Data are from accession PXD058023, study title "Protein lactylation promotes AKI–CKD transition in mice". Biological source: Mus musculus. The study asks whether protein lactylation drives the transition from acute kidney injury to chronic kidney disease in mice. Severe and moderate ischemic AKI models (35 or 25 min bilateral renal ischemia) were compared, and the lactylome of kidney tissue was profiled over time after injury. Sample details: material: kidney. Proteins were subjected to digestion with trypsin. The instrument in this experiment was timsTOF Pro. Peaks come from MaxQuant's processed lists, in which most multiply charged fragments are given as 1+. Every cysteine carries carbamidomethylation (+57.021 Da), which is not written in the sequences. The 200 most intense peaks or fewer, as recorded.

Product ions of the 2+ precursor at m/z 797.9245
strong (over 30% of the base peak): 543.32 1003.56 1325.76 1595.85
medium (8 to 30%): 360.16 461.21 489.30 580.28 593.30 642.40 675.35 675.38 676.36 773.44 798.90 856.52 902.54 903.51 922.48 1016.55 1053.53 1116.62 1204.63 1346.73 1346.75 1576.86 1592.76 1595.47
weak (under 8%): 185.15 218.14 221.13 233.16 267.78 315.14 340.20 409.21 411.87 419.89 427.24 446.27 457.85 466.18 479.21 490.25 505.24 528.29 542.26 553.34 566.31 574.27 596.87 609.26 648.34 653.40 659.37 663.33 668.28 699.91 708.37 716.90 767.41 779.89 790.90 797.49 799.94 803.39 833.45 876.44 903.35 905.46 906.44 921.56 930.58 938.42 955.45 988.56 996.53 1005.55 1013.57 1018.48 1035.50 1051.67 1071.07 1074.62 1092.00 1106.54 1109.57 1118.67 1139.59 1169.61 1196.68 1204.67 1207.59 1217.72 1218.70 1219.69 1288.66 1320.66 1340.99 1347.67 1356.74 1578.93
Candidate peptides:
* FTETLTNIWKQK(+86.04), doubtful
* FTETLTNIWK(+86.04)QK, doubtful
Precursor neutral mass: 1593.834 Da
What each peak is, assuming the first: a2+ (221.13) | b3-H2O+ (360.16) | b4-H2O+ (461.21) | b4+ (479.21) | y3+ (489.30) | b5-H2O+ (574.27) | b6-H2O+ (675.35) | y4+ (675.38) | y7+ (1003.56) | b9+ (1106.54) | y8+ (1116.62) | y10+ (1346.73)